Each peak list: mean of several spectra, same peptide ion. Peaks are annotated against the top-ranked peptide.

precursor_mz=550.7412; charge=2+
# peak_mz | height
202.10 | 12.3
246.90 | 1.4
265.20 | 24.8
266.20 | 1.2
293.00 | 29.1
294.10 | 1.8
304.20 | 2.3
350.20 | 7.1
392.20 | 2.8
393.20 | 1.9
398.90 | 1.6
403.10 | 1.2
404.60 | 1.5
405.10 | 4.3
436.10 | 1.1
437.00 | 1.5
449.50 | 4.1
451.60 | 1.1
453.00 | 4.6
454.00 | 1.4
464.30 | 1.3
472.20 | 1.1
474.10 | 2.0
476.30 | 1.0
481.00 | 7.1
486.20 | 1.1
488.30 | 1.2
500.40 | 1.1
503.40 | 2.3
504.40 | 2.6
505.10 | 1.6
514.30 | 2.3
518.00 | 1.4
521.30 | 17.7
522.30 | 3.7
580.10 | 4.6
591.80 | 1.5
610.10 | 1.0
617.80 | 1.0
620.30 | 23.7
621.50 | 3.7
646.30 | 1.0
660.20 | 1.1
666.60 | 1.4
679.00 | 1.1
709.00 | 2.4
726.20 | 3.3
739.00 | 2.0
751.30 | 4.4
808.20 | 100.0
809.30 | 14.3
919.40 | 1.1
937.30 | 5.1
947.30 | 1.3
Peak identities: y3 (392.20); y4 (521.30); y5 (620.30); y6 (751.30); y7 (808.20); b2 (293.00); b3 (350.20); b4 (481.00); b5 (580.10); b6 (709.00); a2 (265.20); a4 (453.00); y4 13C (522.30); y7 13C (809.30)
Best candidate: YEGMVENMK (99%)
Formula: C46H73N11O16S2 | Calculated mass: 1099.4678 Da | Intensity explained: 75% | Protein match: Checkpoint signal transducer rad24 (rad24, P42656) | Protein positions: 22-30 | Species: Schizosaccharomyces pombe | Order taken from the database: Y1-E2, N7-K9

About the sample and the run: Sample origin: Schizosaccharomyces pombe. Fragmentation: CID. Fragment masses are of low resolution, good to about 0.5 m/z.